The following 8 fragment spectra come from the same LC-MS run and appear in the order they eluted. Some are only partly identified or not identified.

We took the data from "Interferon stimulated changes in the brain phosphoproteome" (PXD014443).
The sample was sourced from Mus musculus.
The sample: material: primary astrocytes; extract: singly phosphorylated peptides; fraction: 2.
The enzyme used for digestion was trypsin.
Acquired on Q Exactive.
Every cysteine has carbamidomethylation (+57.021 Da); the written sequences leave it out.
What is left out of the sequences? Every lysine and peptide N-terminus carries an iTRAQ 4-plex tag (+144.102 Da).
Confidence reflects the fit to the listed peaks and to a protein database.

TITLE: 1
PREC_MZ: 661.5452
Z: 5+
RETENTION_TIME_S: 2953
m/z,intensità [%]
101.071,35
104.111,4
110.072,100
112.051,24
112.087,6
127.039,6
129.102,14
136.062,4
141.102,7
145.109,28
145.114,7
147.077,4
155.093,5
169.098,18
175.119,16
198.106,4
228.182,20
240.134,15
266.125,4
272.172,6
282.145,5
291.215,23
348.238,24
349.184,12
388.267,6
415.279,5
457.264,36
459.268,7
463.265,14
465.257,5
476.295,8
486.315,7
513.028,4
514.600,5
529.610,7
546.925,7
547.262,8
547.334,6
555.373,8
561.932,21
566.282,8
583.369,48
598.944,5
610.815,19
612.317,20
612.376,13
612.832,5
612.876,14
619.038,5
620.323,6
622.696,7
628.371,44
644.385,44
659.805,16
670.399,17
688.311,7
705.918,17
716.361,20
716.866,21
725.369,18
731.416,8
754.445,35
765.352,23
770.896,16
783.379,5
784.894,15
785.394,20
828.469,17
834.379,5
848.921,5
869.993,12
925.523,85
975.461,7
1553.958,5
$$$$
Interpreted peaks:
291.215  y1 +K
348.238  y2 +G
476.295  y3 +Q
547.334  y4 +A
644.385  y5 +P
731.416  y6 +S
828.469  y7 +P
925.523  y8 +P
463.265  y8²⁺
670.399  y11²⁺ +AAK
705.918  y12²⁺ +A
754.445  y13²⁺ +P
659.805  b10²⁺
688.311  b11²⁺ +G
765.352  b13²⁺ +PG
598.944  b15³⁺ +HQ
459.268  y3-NH3
457.264  b3-H3PO4
610.815  b10-H3PO4²⁺
716.361  b13-H3PO4²⁺
784.894  b14-H3PO4²⁺
848.921  b15-H3PO4²⁺
141.102  int. PA-CO
169.098  int. PA
240.134  int. PAA
266.125  int. HQ
282.145  int. PPS
415.279  int. AAK
465.257  int. NRPP
486.315  int. AAAK
583.369  int. PAAAK
101.071  imm(Q)
110.072  imm(H)
112.087  imm(R-NH3)
145.109  cleaved tag
716.866  b13-H3PO4²⁺+i
785.394  b14-H3PO4²⁺+i
Possible peptides:
1. RSS(ph)PSNRPPDGPGHQPAAAKPPSPAQGK picked at isotope +2 (confidence 75%)
2. RS(ph)SPSNRPPDGPGHQPAAAKPPSPAQGK picked at isotope +2 (confidence 15%)
3. RSSPS(ph)NRPPDGPGHQPAAAKPPSPAQGK picked at isotope +2 (confidence 10%)

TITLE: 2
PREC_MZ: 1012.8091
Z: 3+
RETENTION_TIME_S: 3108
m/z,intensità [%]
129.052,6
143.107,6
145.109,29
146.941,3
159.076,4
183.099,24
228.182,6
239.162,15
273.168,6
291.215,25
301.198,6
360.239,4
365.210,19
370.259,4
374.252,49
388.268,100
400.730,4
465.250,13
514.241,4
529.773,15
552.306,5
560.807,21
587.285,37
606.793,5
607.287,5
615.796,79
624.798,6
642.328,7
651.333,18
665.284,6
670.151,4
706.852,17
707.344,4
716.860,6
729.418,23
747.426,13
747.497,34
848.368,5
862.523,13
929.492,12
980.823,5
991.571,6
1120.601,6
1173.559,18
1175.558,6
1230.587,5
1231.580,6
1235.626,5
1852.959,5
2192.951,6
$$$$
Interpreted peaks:
291.215  y1 +K
388.268  y2 +P
747.497  y4 +SK
374.252  y4²⁺
862.523  y5 +D
991.571  y6 +E
1120.601  y7 +E
560.807  y7²⁺
1235.626  y8 +D
273.168  b1 +Q
514.241  b6²⁺
370.259  y2-H2O
716.860  y10-H2O²⁺
729.418  b4-H3PO4
365.210  b4-H3PO4²⁺
400.730  b5-H3PO4²⁺
929.492  b6-H3PO4
465.250  b6-H3PO4²⁺
529.773  b7-H3PO4²⁺
1173.559  b8-H3PO4
587.285  b8-H3PO4²⁺
1230.587  b9-H3PO4
615.796  b9-H3PO4²⁺
159.076  int. TG
360.239  int. SK
145.109  cleaved tag
1231.580  b9-H3PO4+i
Possible peptides:
1. QKS(ph)DAEEDGVTGSQDEEDSKPK picked at isotope +1 (confidence 99%)
Taxon: Mus musculus

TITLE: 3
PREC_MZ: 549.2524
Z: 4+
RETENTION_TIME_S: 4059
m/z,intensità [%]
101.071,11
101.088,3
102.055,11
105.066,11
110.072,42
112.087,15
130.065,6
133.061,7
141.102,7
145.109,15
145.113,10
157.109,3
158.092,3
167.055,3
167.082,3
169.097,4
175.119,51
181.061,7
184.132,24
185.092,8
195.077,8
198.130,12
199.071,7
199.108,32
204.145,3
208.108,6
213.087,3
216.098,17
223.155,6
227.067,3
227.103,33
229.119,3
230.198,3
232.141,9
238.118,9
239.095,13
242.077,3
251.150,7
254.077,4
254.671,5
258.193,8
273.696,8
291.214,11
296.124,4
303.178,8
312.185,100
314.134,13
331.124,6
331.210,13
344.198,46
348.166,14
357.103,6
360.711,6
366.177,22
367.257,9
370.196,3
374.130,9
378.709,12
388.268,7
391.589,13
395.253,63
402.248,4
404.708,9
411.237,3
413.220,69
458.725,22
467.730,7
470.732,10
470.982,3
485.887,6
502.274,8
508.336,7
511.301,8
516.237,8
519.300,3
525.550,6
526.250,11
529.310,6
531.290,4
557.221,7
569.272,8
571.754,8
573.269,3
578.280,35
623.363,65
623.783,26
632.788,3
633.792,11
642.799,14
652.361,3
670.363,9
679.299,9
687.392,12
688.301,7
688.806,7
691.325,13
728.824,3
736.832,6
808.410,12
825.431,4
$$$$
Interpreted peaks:
175.119  y1 +R
519.300  y4 +TSR
687.392  y6 +PA
344.198  y6²⁺
258.193  b1 +I
395.253  b2 +H
198.130  b2²⁺
508.336  b3 +I
254.671  b3²⁺
623.363  b4 +D
312.185  b4²⁺
360.711  b5²⁺ +P
157.109  y1-H2O
158.092  y1-NH3
502.274  y4-NH3
251.150  y4-H2O²⁺
670.363  y6-NH3
378.709  y7-H3PO4²⁺
458.725  y8-H3PO4²⁺
516.237  y9-H3PO4²⁺
623.783  y11-H3PO4²⁺
688.301  y12-H3PO4²⁺
736.832  y13-H3PO4²⁺
303.178  b4-H2O²⁺
230.198  a1
367.257  a2
141.102  int. PA-CO
169.097  int. PA
185.092  int. DP-CO
199.108  int. PE-CO
213.087  int. DP
216.098  int. SQ
227.103  int. PE
229.119  int. ID
296.124  int. PES-H2O
314.134  int. PES
331.124  int. SQD
366.177  int. HID
557.221  int. PESQD
101.071  imm(Q)
102.055  imm(E)
110.072  imm(H)
112.087  imm(R-NH3)
145.109  cleaved tag
688.806  y12-H3PO4²⁺+i
Possible peptides:
1. IHIDPESQDCS(ph)PATSRR picked at isotope +1 (confidence 95%)
Taxon: Mus musculus

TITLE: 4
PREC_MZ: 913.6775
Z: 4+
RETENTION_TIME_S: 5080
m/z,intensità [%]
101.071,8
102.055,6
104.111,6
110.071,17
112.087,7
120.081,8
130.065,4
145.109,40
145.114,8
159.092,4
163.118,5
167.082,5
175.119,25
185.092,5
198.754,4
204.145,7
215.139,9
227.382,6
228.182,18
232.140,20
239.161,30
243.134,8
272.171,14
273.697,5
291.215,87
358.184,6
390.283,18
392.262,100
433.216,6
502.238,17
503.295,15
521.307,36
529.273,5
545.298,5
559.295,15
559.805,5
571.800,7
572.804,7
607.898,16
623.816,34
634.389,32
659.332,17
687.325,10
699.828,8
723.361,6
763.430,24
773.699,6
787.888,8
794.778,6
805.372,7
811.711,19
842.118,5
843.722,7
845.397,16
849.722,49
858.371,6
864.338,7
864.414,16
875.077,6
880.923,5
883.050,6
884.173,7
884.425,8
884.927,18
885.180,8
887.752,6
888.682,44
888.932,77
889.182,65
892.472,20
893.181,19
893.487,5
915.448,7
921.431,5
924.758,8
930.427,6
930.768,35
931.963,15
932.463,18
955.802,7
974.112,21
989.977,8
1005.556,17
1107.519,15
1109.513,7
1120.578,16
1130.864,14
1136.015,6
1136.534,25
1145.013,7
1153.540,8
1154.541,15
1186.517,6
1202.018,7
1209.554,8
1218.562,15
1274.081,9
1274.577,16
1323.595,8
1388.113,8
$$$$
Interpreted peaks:
291.215  y1 +K
392.262  y2 +T
521.307  y3 +E
634.389  y4 +L
763.430  y5 +E
892.472  y6 +E
1005.556  y7 +I
1120.578  y8 +D
931.963  y14²⁺
1153.540  y18²⁺
955.802  y22³⁺
232.140  b1 +S
433.216  b4 +GSG
503.295  y3-H2O
1109.513  y17-NH3²⁺
1209.554  y19-NH3²⁺
358.184  b3-H2O
502.238  b5-H3PO4
559.295  b11-H3PO4²⁺
623.816  b12-H3PO4²⁺
659.332  b13-H3PO4²⁺
723.361  b14-H3PO4²⁺
787.888  b15-H3PO4²⁺
1274.081  b23-H3PO4²⁺
204.145  a1
888.682  precursor-H3PO4⁴⁺
215.139  int. IE-CO
243.134  int. IE
101.071  imm(Q)
102.055  imm(E)
112.087  imm(R-NH3)
145.109  cleaved tag
888.932  precursor-H3PO4⁴⁺+i
889.182  precursor-H3PO4⁴⁺+2i
932.463  y14²⁺+i
1274.577  b23-H3PO4²⁺+i
Possible peptides:
1. SGSGS(ph)GGASAKEAQEDRSQQQDDIEELETK picked at isotope +2 (confidence 75%)
2. SGS(ph)GSGGASAKEAQEDRSQQQDDIEELETK picked at isotope +2 (confidence 15%)
Taxon: Mus musculus

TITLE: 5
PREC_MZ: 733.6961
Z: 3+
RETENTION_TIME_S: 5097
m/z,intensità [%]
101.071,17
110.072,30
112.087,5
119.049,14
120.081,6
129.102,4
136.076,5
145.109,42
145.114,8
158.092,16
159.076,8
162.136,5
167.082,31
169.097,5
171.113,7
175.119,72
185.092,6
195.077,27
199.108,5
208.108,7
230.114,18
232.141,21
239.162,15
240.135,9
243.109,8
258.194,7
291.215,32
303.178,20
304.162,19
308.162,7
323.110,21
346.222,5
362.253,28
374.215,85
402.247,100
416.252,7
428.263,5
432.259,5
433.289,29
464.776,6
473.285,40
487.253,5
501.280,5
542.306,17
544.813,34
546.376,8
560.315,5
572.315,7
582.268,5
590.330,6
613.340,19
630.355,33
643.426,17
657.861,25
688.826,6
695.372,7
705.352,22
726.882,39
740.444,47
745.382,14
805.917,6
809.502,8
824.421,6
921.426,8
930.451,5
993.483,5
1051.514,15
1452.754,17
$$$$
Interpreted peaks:
291.215  y1 +K
362.253  y2 +A
433.289  y3 +A
546.376  y4 +L
643.426  y5 +P
258.194  b1 +L
432.259  b3 +SS
590.330  b5 +SA
705.352  b6 +D
809.502  y7-H3PO4
501.280  b4-H2O
572.315  b5-H2O
101.071  imm(Q)
145.109  cleaved tag
Possible peptides:
1. LSSSADTNGNAQPS(ph)PLAAK picked at isotope +2 (confidence 55%)
2. LSSSADT(ph)N(deam)GNAQPSPLAAK picked at isotope +1 (confidence 15%)
3. LSSSADT(ph)NGNAQPSPLAAK picked at isotope +2 (confidence 15%)
Taxon: Mus musculus

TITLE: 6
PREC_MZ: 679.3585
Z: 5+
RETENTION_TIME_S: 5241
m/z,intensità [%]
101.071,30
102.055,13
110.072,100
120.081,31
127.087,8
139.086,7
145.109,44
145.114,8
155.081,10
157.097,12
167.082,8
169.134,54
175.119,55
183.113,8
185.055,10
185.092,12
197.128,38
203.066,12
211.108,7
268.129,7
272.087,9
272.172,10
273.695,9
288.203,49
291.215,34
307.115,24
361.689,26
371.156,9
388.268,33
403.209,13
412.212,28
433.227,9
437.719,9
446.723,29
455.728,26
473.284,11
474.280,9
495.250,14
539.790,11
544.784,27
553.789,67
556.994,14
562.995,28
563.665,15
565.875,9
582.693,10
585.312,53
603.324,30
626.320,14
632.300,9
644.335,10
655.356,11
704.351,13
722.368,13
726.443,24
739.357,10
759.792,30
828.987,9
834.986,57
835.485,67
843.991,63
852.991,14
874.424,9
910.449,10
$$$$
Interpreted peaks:
175.119  y1 +R
288.203  y2 +L
585.312  b5
722.368  b6 +H
361.689  b6²⁺
412.212  b7²⁺ +T
910.449  b8 +S
455.728  b8²⁺
553.789  b10²⁺ +PV
603.324  b11²⁺ +V
704.351  b13²⁺ +SD
644.335  y6-H3PO4
843.991  y13-H3PO4²⁺
403.209  b7-H2O²⁺
446.723  b8-H2O²⁺
495.250  b9-H2O²⁺
544.784  b10-H2O²⁺
739.357  b14-NH3²⁺
127.087  int. GP-CO
155.081  int. GP
157.097  int. PS-CO
167.082  int. PS-H2O
169.134  int. PV-CO
185.055  int. SD-H2O
185.092  int. PS
197.128  int. PV
203.066  int. SD
101.071  imm(Q)
102.055  imm(E)
110.072  imm(H)
145.109  cleaved tag
Possible peptides:
1. AGPSQHTSPVVSDSLPSNSLKKSS(ph)AELR picked at isotope +1 (confidence 30%)
2. AGPSQHTSPVVSDSLPSNSLKKS(ph)SAELR picked at isotope +1 (confidence 25%)
3. AGPSQHTSPVVSDSLPSNS(ph)LKKSSAELR picked at isotope +1 (confidence 15%)
4. AGPSQHTSPVVSDSLPS(ph)NSLKKSSAELR picked at isotope +1 (confidence 10%)
Taxon: Mus musculus

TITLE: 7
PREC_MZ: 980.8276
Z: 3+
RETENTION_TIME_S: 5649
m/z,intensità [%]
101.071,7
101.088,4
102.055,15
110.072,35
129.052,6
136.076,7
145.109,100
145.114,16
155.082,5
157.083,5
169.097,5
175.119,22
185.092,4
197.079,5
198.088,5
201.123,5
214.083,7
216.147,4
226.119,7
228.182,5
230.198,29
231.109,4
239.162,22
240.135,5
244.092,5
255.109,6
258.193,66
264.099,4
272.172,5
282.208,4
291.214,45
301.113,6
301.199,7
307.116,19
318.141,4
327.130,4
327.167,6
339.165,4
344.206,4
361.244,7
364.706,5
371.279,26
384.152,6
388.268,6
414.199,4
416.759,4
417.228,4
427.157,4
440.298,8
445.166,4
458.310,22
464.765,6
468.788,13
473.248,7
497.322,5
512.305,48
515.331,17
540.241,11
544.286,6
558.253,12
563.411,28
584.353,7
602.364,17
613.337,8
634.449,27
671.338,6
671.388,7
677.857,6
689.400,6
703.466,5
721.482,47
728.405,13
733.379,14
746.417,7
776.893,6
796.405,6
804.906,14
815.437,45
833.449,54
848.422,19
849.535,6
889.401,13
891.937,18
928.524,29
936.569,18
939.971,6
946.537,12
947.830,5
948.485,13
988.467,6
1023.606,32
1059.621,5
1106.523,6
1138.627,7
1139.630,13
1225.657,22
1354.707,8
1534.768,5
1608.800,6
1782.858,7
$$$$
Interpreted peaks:
291.214  y1 +K
563.411  y2 +K
282.208  y2²⁺
634.449  y3 +A
721.482  y4 +S
361.244  y4²⁺
849.535  y5 +Q
936.569  y6 +S
468.788  y6²⁺
1023.606  y7 +S
512.305  y7²⁺
1138.627  y8 +D
1225.657  y9 +S
613.337  y9²⁺
1354.707  y10 +E
677.857  y10²⁺
258.193  b1 +I
371.279  b2 +I
458.310  b3 +S
515.331  b4 +G
602.364  b5 +S
689.400  b6 +S
746.417  b7 +G
833.449  b8 +S
946.537  b9 +L
1059.621  b10 +L
703.466  y4-H2O
416.759  y5-NH3²⁺
733.379  y11-NH3²⁺
1608.800  y13-H3PO4
804.906  y13-H3PO4²⁺
848.422  y14-H3PO4²⁺
1782.858  y15-H3PO4
891.937  y15-H3PO4²⁺
948.485  y16-H3PO4²⁺
988.467  y16-H2O²⁺
440.298  b3-H2O
497.322  b4-H2O
584.353  b5-H2O
671.388  b6-H2O
728.405  b7-H2O
815.437  b8-H2O
928.524  b9-H2O
230.198  a1
947.830  precursor-H3PO4³⁺
201.123  int. IS
101.071  imm(Q)
102.055  imm(E)
145.109  cleaved tag
1139.630  y8+i
Possible peptides:
1. IISGSSGSLLSSGS(ph)QESDSSQSAKK picked at isotope +1 (confidence 85%)
2. IISGSSGSLLSS(ph)GSQESDSSQSAKK picked at isotope +1 (confidence 15%)
Taxon: Mus musculus

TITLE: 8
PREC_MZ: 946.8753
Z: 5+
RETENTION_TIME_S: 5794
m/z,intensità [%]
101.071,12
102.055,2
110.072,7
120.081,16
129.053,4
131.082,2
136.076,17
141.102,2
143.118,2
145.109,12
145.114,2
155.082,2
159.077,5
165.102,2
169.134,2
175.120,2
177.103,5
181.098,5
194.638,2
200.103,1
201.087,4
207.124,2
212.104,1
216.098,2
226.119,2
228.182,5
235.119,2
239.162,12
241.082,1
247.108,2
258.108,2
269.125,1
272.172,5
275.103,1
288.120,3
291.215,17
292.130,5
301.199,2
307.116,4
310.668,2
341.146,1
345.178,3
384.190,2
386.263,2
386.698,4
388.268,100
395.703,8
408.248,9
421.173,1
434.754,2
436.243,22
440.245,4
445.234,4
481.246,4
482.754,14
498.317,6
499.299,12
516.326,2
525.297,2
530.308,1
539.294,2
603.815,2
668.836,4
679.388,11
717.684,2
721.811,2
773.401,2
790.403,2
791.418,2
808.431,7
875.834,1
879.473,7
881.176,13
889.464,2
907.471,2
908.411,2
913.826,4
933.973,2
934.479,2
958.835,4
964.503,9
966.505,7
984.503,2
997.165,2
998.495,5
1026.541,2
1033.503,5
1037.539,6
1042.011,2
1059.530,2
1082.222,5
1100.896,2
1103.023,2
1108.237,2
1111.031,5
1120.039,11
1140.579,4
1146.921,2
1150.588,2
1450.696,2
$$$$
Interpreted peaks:
291.215  y1 +K
388.268  y2 +P
194.638  y2²⁺
516.326  y3 +Q
679.388  y4 +Y
808.431  y5 +E
879.473  y6 +A
440.245  y6²⁺
966.505  y7 +S
1037.539  y8 +A
436.243  b3 +GPH
310.668  b5²⁺ +PS
907.471  b8 +STV
964.503  b9 +G
482.754  b9²⁺
539.294  b10²⁺ +L
603.815  b11²⁺ +E
1450.696  b13 +ED
933.973  b16²⁺ +SGK
998.495  b17²⁺ +E
1042.011  b18²⁺ +S
997.165  b25³⁺
498.317  y3-H2O
499.299  y3-NH3
345.178  b6-H2O²⁺
790.403  b7-H2O
395.703  b7-H2O²⁺
889.464  b8-H2O
445.234  b8-H2O²⁺
1033.503  b18-NH3²⁺
1120.039  b20-H3PO4²⁺
408.248  a3
131.082  int. AS-CO
159.077  int. AS
200.103  int. QA
201.087  int. AE
207.124  int. PH-CO
226.119  int. QP
235.119  int. PH
288.120  int. SAE
292.130  int. YQ
421.173  int. EYQ
101.071  imm(Q)
102.055  imm(E)
110.072  imm(H)
120.081  imm(F)
136.076  imm(Y)
145.109  cleaved tag
934.479  b16²⁺+i
Possible peptides:
1. GPHPSSTVGLEEDSGKESSS(ph)PVALKGQGQGFQASAEYQPK picked at isotope +2 (confidence 75%)
2. GPHPSSTVGLEEDSGKESS(ph)SPVALKGQGQGFQASAEYQPK picked at isotope +2 (confidence 15%)
Taxon: Mus musculus